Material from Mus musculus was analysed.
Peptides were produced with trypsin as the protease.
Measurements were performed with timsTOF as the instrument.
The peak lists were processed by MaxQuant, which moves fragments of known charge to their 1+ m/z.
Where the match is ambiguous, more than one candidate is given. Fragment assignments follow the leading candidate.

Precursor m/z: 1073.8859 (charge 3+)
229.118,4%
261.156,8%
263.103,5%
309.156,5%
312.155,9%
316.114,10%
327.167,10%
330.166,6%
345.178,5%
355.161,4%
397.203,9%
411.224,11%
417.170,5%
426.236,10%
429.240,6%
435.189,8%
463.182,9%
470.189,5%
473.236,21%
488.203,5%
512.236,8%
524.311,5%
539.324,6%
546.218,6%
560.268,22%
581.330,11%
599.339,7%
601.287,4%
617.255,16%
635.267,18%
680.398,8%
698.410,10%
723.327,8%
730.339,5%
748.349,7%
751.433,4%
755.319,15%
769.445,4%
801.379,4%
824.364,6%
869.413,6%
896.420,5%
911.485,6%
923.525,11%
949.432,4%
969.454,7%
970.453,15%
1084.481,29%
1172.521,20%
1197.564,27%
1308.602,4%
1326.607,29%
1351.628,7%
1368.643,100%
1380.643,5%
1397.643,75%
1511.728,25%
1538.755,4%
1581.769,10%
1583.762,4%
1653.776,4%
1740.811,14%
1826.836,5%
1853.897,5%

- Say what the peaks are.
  {"b_2": 229.12, "y_2": 261.16, "int. PTQ-H2O": 309.16, "b_3-H2O": 312.16, "int. PTQ": 327.17, "b_3": 330.17, "b_4-H2O": 411.22, "int. PTQV": 426.24, "b_4": 429.24, "int. YSPD": 463.18, "y_4": 473.24, "b_5-H2O": 524.31, "y_5": 560.27, "b_6-H2O": 581.33, "b_6": 599.34, "b_7-H2O": 680.40, "b_7": 698.41, "y_6": 723.33, "b_8-H2O": 751.43, "b_8": 769.45, "b_10-H2O": 923.53, "y_10": 1172.52, "y_12-NH3": 1351.63, "y_12": 1368.64, "y_14": 1538.76, "y_15": 1653.78, "y_16": 1740.81, "y_17": 1853.90}

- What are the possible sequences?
  1. EVTVLGVATAPTQVLSN[Deamidated]GIPVSNFTYSPDNK, probability 98%